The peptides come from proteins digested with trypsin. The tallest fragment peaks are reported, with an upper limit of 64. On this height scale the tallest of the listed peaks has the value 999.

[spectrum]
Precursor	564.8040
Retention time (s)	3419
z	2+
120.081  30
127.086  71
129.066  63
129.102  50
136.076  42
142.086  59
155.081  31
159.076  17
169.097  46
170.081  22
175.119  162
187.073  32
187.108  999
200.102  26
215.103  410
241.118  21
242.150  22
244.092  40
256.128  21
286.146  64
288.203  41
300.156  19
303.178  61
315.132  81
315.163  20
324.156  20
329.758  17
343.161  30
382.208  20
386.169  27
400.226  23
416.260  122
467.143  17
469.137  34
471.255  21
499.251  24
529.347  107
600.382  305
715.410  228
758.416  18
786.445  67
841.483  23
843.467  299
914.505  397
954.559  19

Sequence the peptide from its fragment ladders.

The precursor ion (m/z 564.8040, charge 2+) has a neutral mass of 1127.593 Da.

From a start of water plus a proton (19.018), the y ions read from the C-terminal end:
y1 175.119: +156.101 = R
y2 303.178: +128.059 = Q
y3 416.260: +113.082 = L/I
y4 529.347: +113.087 = L/I
y5 600.382: +71.035 = A
y6 715.410: +115.028 = D
y7 786.445: +71.035 = A
y8 843.467: +57.022 = G
y9 914.505: +71.038 = A
The last y ion falls 214.10 short of MH+, which corresponds to a gap that may be D + V (this step gives no order)

The b ions, taken from the N-terminus, build up from a proton (1.007):
b2 215.103: +214.096 = a gap that may be D + V (this step gives no order)
b? 343.161: +128.058 = a gap that may be Q, or A + G (this step gives no order)

These steps get as far as <214.096>AGADALLQR, leaving the gaps open. Each L may be isoleucine.

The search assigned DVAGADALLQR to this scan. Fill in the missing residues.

Gap 214.096 -> DV (214.095)
Total: 1127.593 Da calculated, 1127.593 Da from the precursor.

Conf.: very high
Peaks accounted for: 129.07 int AG, 159.08 int AD-28, 175.12 y1, 187.07 int AD, 187.11 a2, 200.10 int AGA, 215.10 b2, 242.15 int LQ, 244.09 int GAD, 300.16 int DAL, 303.18 y2, 315.13 int AGAD, 343.16 b4, 416.26 y3, 529.35 y4, 600.38 y5, 715.41 y6, 786.45 y7, 843.47 y8, 914.51 y9